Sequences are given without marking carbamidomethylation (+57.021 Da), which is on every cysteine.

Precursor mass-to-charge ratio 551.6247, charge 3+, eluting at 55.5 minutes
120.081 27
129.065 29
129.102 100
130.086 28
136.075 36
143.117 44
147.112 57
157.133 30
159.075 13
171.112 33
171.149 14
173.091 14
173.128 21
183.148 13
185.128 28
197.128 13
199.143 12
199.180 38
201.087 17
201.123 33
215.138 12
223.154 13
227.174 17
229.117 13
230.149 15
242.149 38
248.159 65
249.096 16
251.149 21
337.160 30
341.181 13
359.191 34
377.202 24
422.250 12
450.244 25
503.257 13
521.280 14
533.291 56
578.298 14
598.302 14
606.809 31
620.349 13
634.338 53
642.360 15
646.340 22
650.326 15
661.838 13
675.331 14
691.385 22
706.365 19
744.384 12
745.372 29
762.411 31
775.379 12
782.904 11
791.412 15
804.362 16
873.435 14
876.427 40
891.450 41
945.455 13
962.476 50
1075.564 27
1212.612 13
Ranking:
1. AGLAQHLAEQTGVETK	99%
Modifications: none
Formula: C70H117N21O25
Mass error: -0.4 ppm
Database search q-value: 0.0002
Peak assignments: b2 129.065; y1-H2O 129.102; y1-NH3 130.086; int GL-CO 143.117; y1 147.112; int LA-CO 157.133; int TG 159.075; int GL 171.112; int AE-CO 173.091; int LA 185.128; int AE 201.087; int VE-CO 201.123; int HL-CO 223.154; int VE 229.117; y2-H2O 230.149; b3 242.149; y2 248.159; int HL 251.149; int AQH 337.160; y3-H2O 359.191; y3 377.202; int LAQH 450.244; y5 533.291; b6 578.298; y11-NH3++ 598.302; y11++ 606.809; y6 634.338; y12-H2O++ 661.838; b7 691.385; y13++ 706.365; y7-H2O 744.384; y7-NH3 745.372; y15-NH3++ 782.904; y15++ 791.412; y8-H2O 873.435; y9-NH3 945.455; y9 962.476; y10 1075.564; y11 1212.612

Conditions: Enzyme used for proteolysis: trypsin. Instrument: Q Exactive Plus, HCD.